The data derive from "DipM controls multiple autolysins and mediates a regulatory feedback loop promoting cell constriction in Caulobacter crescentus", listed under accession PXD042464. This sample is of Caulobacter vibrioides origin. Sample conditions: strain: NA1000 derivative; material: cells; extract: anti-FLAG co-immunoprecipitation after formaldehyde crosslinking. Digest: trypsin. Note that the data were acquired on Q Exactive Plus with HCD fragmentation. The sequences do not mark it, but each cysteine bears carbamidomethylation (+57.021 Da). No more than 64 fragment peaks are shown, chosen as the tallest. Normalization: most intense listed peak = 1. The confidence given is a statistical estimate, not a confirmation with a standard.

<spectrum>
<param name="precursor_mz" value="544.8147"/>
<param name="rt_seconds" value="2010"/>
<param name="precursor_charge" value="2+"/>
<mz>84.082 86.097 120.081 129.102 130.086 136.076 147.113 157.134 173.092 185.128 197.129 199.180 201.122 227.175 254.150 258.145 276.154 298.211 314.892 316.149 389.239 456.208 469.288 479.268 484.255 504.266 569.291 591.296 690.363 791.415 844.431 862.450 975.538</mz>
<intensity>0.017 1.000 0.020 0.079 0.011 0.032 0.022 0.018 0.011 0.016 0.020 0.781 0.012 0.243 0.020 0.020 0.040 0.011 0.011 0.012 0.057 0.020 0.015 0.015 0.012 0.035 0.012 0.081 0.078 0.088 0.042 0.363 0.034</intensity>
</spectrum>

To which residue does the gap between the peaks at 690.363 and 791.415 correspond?
The step is 101.052; threonine (T) has residue mass 101.048 and matches it.

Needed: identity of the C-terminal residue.
Lysine, i.e. K.

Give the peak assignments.
y1 +K (147.113); y2 +E (276.154); y3 +L (389.239); y4 +D (504.266); y5 +S (591.296); y6 +V (690.363); y7 +T (791.415); y8 +A (862.450); y9 +I (975.538); b2 +LI (227.175); b3 +A (298.211); y1-H2O (129.102); y1-NH3 (130.086); y2-H2O (258.145); y8-H2O (844.431); y9-H2O 2+ (479.268); a2 (199.180); internal IA-CO (157.134); internal AT (173.092); internal IA (185.128); internal TV (201.122); internal SDL (316.149); imm. K-NH3 (84.082); imm. L/I (86.097)

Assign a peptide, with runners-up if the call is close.
LIATVSDLEK
P(correct): 99%
Competing matches: nothing close

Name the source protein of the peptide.
Ribonuclease D (rnd, A0A0H3CAA2), residues 327 to 336.

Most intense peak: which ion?
Ion imm. L/I is the peak at m/z 86.097: the immonium ion of leucine or isoleucine.

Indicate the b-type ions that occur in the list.
b2 and b3.